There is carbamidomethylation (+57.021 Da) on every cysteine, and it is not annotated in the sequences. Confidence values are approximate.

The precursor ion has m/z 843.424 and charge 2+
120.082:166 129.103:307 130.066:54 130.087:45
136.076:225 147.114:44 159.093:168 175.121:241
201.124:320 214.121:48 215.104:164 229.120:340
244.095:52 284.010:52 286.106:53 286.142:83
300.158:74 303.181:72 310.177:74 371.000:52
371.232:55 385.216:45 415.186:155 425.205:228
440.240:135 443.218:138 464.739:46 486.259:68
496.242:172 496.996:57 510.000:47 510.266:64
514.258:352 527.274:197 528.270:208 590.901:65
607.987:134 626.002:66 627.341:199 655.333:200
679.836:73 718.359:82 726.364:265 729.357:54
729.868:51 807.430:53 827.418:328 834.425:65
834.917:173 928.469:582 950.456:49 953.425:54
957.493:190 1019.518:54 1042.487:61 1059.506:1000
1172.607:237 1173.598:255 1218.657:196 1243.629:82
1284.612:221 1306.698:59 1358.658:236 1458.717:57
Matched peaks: 175.12 (y1 +R) | 303.18 (y2 +Q) | 440.24 (y3 +H) | 527.27 (y4 +S) | 655.33 (y5 +Q) | 726.36 (y6 +A) | 827.42 (y7 +T) | 928.47 (y8 +T) | 464.74 (y8^2) | 1059.51 (y9 +M) | 1172.61 (y10 +I) | 1243.63 (y11 +A) | 1358.66 (y12 +D) | 679.84 (y12^2) | 229.12 (b2 +EV) | 443.22 (b4 +VD) | 514.26 (b5 +A) | 627.34 (b6 +I) | 1042.49 (y9-NH3) | 310.18 (b3-H2O) | 425.21 (b4-H2O) | 496.24 (b5-H2O) | 201.12 (a2) | 486.26 (a5) | 834.43 (prec-H2O^2) | 834.92 (prec-NH3^2) | 215.10 (internal VD) | 286.14 (internal VDA) | 300.16 (internal DAI)
Proposed peptide: EVVDAIMTTAQSHQR, probability 0.99
Mods: none
Molecular formula: C69H116N22O25S
Monoisotopic mass: 1684.8203 Da
Protein: ATP-dependent 6-phosphofructokinase, platelet type (PFKP, Q01813)
Residues: 196-210
Species: Homo sapiens
Observed mass: 1684.833 Da
Residues whose order the peaks leave open: E1-V2

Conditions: The sample was obtained from Homo sapiens. The peptide ions were fragmented by HCD.